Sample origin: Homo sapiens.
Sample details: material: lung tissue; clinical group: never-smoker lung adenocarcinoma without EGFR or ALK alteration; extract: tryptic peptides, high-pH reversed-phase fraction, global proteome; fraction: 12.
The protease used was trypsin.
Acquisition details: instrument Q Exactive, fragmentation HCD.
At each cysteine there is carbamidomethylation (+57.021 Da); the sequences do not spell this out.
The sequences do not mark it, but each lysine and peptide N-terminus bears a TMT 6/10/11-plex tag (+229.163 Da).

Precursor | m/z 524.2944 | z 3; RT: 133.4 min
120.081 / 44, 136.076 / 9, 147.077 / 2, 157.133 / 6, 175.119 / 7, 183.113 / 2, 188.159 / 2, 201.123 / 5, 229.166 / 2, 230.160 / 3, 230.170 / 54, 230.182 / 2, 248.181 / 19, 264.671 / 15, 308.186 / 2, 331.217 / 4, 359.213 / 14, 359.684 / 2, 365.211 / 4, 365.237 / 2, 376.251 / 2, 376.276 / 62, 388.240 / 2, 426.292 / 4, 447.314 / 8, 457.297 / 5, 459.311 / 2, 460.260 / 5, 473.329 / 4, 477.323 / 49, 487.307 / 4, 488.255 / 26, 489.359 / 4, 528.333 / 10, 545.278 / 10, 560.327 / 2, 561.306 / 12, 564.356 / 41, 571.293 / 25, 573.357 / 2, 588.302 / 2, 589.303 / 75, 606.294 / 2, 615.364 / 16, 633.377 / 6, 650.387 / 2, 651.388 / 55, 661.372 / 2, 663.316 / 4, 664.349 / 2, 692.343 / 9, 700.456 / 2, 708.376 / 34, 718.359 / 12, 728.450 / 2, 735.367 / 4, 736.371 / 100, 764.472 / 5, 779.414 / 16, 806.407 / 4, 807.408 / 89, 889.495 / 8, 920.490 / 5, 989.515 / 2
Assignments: 376.276 is y1 +K, 477.323 is y2 +T, 564.356 is y3 +S, 651.388 is y4 +S, 764.472 is y5 +L, 359.213 is b1 +E, 488.255 is b2 +E, 589.303 is b3 +T, 736.371 is b4 +F, 807.408 is b5 +A, 920.490 is b6 +L, 459.311 is y2-H2O, 230.160 is y2-H2O^2, 633.377 is y4-H2O, 571.293 is b3-H2O, 718.359 is b4-H2O, 989.515 is b7-H2O, 331.217 is a1, 460.260 is a2, 561.306 is a3, 708.376 is a4, 779.414 is a5, 183.113 is LS-H2O internal, 201.123 is LS internal, 120.081 is imm. F, 230.170 is whole tag
Likeliest peptide: EETFALSSTK
Match confidence: confident
PTMs: only the fixed ones; Molecular formula: C64[13C]8H117N13[15N]2O23; Precursor mass error: -2.7 ppm; Cleavages seen: 9 of 9; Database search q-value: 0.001; Protein match: Coatomer subunit gamma-2 (COPG2, Q9UBF2); Organism: Homo sapiens